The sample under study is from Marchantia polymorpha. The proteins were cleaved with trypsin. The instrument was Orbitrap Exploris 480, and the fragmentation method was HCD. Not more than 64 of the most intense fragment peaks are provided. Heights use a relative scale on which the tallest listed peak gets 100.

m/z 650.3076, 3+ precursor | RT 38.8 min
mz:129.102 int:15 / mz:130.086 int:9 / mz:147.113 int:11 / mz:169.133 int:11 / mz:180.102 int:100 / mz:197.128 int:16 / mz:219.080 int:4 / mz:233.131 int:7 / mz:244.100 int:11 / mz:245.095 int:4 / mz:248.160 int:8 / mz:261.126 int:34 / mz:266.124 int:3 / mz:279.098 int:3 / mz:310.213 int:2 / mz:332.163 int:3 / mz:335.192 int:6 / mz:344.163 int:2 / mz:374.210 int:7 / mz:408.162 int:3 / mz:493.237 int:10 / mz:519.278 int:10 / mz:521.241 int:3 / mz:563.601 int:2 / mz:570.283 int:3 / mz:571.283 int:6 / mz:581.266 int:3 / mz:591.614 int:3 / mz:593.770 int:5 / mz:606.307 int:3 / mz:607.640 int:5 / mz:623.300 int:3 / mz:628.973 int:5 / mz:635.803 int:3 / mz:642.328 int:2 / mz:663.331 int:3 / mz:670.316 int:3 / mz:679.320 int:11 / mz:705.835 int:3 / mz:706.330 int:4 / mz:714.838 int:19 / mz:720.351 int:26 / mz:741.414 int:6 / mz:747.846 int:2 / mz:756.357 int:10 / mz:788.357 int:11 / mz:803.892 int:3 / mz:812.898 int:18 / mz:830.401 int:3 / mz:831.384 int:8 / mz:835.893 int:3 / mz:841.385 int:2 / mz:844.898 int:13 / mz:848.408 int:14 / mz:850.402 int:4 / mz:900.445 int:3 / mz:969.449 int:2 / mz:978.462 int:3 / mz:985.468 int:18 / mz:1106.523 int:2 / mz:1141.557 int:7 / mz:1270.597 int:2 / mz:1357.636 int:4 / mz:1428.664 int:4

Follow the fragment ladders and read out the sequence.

The precursor ion at m/z 650.3076 carries charge 3+, so its neutral mass is 1947.901 Da.

The y series is read from the C-terminus and starts from water plus a proton (19.018):
y1 147.113: +128.095 = K
y2 248.160: +101.047 = T
y3 335.192: +87.032 = S
y5 519.278: +184.086 = perhaps P + S (order unknown)
y6 606.307: +87.029 = S
y7 663.331: +57.024 = G
y8 720.351: +57.020 = G
y9 848.408: +128.057 = Q
y10 985.468: +137.060 = H
y 1141.557: +156.089 = perhaps R, or G + V (order unknown)
y 1270.597: +129.040 = E
y 1357.636: +87.039 = S
y 1428.664: +71.028 = A
Mass difference, last y ion to MH+: 520.24 = a gap of unknown composition

The b series is read from the N-terminus and starts from a proton (1.007):
b2 261.126: +260.119 = perhaps L/I + M(+15.99), or P + Y (order unknown)
b3 374.210: +113.084 = L/I
b4 521.241: +147.031 = M(+15.99)
b6 679.320: +158.079 = perhaps A + S, or G + T (order unknown)

The steps fix [gap 260.119]LM[Oxidation]ASE[gap 156.089]HQGGS[gap 184.086]STK, where a mass stands for residues that they leave open. L is written for L/I.

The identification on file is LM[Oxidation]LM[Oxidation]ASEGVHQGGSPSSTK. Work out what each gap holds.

LM[Oxidation] accounts for the 260.119 gap (calc. 260.119).
GV accounts for the 156.089 gap (calc. 156.090).
PS accounts for the 184.086 gap (calc. 184.085).
The peptide's calculated mass is 1947.903 Da.

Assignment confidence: 0.99
Marked peaks:
- y1+, 147.11
- y2+, 248.16
- y3+, 335.19
- y5+, 519.28
- y6+, 606.31
- y7+, 663.33
- y8+, 720.35
- y9+, 848.41
- y10+, 985.47
- y10++, 493.24
- y12+, 1141.56
- y12++, 571.28
- y13+, 1270.60
- y13++, 635.80
- y14+, 1357.64
- y15+, 1428.66
- y15++, 714.84
- y16++, 788.36
- y17++, 844.90
- y17+++, 563.60
- b2+, 261.13
- b3+, 374.21
- b4+, 521.24
- b6+, 679.32
- y1-H2O+, 129.10
- y1-NH3+, 130.09
- y9-H2O+, 830.40
- y9-NH3+, 831.38
- y14-H2O++, 670.32
- y15-H2O++, 705.84
- y15-NH3++, 706.33
- y16-CH4SO++, 756.36
- y17-CH4SO++, 812.90
- y17-H2O++, 835.89
- b2-CH4SO+, 197.13
- b3-CH4SO+, 310.21
- b9-CH4SO+, 900.45
- a2+, 233.13
- precursor-CH4SO+++, 628.97
- internal M[Oxidation]A, 219.08
- internal HQ, 266.12
- internal LM[Oxidation]A, 332.16
- internal M[Oxidation]LM[Oxidation], 408.16